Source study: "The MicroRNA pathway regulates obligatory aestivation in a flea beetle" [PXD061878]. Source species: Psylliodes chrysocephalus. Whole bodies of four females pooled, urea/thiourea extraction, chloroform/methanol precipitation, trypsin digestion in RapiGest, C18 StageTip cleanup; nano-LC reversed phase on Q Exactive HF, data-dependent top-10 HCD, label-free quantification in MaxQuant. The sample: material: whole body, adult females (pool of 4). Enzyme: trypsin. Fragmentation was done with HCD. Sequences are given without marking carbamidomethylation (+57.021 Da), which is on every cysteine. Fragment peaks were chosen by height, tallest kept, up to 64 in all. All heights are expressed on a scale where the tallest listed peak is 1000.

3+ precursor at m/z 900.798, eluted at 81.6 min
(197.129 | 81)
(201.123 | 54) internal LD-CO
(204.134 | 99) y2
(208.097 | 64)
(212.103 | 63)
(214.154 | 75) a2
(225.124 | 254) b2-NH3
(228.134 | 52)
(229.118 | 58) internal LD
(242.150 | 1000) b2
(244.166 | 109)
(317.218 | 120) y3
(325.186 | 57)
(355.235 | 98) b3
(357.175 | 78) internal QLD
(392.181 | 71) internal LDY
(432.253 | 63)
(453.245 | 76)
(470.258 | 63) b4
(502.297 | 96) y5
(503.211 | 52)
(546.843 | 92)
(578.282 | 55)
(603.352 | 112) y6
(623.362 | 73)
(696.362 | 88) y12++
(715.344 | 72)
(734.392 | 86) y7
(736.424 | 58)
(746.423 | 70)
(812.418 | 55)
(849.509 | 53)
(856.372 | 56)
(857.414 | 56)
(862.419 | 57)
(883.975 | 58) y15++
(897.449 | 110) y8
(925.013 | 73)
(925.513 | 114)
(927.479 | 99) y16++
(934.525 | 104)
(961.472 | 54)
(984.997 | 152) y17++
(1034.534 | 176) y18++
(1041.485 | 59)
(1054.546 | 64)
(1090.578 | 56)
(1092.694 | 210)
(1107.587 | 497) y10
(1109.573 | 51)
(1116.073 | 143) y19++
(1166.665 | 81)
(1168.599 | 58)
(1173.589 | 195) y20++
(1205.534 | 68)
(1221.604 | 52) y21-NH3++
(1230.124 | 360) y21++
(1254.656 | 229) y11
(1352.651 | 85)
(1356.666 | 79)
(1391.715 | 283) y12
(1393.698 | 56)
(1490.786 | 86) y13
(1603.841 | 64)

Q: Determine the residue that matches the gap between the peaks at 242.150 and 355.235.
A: Difference 113.085, in line with leucine or isoleucine (L/I) (residue mass 113.084).

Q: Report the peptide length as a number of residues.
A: 23 amino acid residues.

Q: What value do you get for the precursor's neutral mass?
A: 2699.372 Da, calculated as (m/z − 1.00728) × 3.

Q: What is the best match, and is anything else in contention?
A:
* LQLDYVDSYLVHFPIYMTGQLGK (confidence 0.99)

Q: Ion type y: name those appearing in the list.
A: y2, y3, y5, y6, y7, y8, y10, y11, y12, y13, y15, y16, y17, y18, y19, y20 and y21.

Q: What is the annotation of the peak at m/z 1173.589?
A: The ion y20++ gives the peak at m/z 1173.589; it corresponds to the last 20 residues (DYVDSYLVHFPIYMTGQLGK), charge 2+.

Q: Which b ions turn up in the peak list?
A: b2, b3 and b4.